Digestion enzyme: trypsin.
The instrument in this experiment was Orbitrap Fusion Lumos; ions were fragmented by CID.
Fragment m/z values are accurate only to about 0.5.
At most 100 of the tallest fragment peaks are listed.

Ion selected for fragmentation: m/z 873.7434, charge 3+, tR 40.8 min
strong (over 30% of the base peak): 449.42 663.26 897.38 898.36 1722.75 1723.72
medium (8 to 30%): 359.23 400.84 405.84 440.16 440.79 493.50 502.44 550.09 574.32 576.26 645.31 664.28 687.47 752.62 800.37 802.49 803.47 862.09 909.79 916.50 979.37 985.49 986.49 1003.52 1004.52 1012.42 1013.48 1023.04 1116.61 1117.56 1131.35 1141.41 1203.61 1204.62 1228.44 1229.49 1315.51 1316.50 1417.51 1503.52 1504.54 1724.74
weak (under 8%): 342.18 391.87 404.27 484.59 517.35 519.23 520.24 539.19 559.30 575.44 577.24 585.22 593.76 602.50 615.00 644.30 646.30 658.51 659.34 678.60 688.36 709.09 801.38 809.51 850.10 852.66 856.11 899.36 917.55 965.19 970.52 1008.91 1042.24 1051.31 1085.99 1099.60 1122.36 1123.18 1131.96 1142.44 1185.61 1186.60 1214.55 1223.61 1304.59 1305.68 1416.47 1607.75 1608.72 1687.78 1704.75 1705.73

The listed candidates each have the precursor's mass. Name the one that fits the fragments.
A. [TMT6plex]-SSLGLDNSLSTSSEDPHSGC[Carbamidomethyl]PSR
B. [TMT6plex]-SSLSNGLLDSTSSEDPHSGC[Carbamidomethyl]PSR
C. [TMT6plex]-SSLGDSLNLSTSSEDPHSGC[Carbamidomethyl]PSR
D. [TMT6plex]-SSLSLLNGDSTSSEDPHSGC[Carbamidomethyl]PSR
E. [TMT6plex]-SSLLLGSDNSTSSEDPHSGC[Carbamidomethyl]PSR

[TMT6plex]-SSLGLDNSLSTSSEDPHSGC[Carbamidomethyl]PSR, candidate A.

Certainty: firm
Interpreted peaks:
- 449.42: y8++
- 663.26: y6
- 1722.75: b15
- 897.38: y8
- 898.36: y8 isotope
- 1131.35: b20++
- 979.37: b17++
- 802.49: b6
- 576.26: y5
- 664.28: y6 isotope
- 687.47: b5
- 1116.61: b9
- 1003.52: b8
- 1012.42: y9
- 862.09: b15++
- 803.47: b6 isotope
- 359.23: y3
- 985.49: b8-H2O
- 400.84: y7++
- 1315.51: y12
- 1228.44: y11
- 752.62: y14++
- 1004.52: b8 isotope
- 800.37: y7
- 1141.41: y10
- 916.50: b7
- 574.32: b4
- 645.31: y6-H2O or y18+++
- 1203.61: b10
- 1503.52: y14
- 517.35: b3
- 1142.44: y10 isotope
- 688.36: b5 isotope
- 577.24: y5 isotope
- 519.23: y4
- 1416.47: y13
- 658.51: y12++
- 801.38: y7 isotope
- 917.55: b7 isotope
- 1186.60: b10-NH3
- 575.44: b4 isotope
- 1607.75: b14
- 404.27: b2
- 342.18: y3-NH3
- 1304.59: b11
- 1185.61: b10-H2O